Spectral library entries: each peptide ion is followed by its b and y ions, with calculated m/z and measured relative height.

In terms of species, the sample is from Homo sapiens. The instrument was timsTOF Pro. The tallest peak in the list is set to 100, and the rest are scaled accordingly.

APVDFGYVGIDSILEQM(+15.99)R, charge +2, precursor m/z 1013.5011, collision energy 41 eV
268.166	47 "b3"
383.193	66 "b4"
450.213	42 "y3"
530.261	46 "b5"
579.255	24 "y4"
587.282	22 "b6"
692.340	45 "y5"
750.346	100 "b7"
849.414	38 "b8"
892.456	39 "y7"
906.436	40 "b9"
1007.483	53 "y8"
1019.520	24 "b10"
1120.567	26 "y9"
1134.547	42 "b11"
1177.588	33 "y10"
1276.657	47 "y11"
1334.663	37 "b13"
1496.741	20 "y13"

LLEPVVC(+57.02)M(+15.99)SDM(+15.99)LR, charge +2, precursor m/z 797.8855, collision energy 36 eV
453.271	34 "b4"
552.339	61 "b5"
637.297	44 "y5"
651.408	100 "b6"
784.333	90 "y6"
944.363	59 "y7"
1043.432	50 "y8"
1239.553	40 "y10"

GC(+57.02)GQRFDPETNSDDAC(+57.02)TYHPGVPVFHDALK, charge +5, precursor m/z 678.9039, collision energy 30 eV
365.698	78 "y6++"
411.172	88 "b7++"
459.698	100 "b8++"
463.758	30 "y8++"
524.219	52 "b9++"
559.241	34 "b5"
574.743	33 "b10++"
583.320	25 "y5"
590.330	52 "y11++"
631.765	46 "b11++"
658.859	29 "y12++"
706.309	57 "b6"
730.388	34 "y6"
732.794	27 "b13++"
821.336	41 "b7"
829.457	19 "y7"
870.930	37 "y15++"
906.448	50 "y16++"
918.389	25 "b8"
926.509	29 "y8"
963.962	35 "y17++"
1021.475	46 "y18++"
1047.431	4 "b9"
1064.991	72 "y19++"
1122.013	44 "y20++"
1148.479	29 "b10"
1179.652	47 "y11"

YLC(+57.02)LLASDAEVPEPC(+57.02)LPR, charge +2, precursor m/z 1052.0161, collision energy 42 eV
385.256	85 "y3"
437.185	66 "b3"
550.269	55 "b4"
642.339	47 "y5"
734.391	41 "b6"
821.423	37 "b7"
868.435	100 "y7"
967.503	78 "y8"
1096.546	53 "y9"
1235.598	30 "b11"
1369.642	39 "y12"

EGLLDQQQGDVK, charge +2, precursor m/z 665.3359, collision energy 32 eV
246.181	91 "y2"
300.155	91 "b3"
361.208	46 "y3"
418.230	32 "y4"
528.266	46 "b5"
546.288	92 "y5"
656.325	99 "b6"
674.347	100 "y6"
784.384	19 "b7"
802.405	44 "y7"
912.442	28 "b8"
917.432	67 "y8"
1030.516	28 "y9"

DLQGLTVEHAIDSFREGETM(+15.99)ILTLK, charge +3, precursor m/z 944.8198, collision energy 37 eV
229.118	81 "b2"
361.245	58 "y3"
414.198	74 "b4"
527.282	38 "b5"
763.878	100 "b14++"
770.906	42 "y13++"
1064.537	63 "b10"
1153.589	57 "y20++"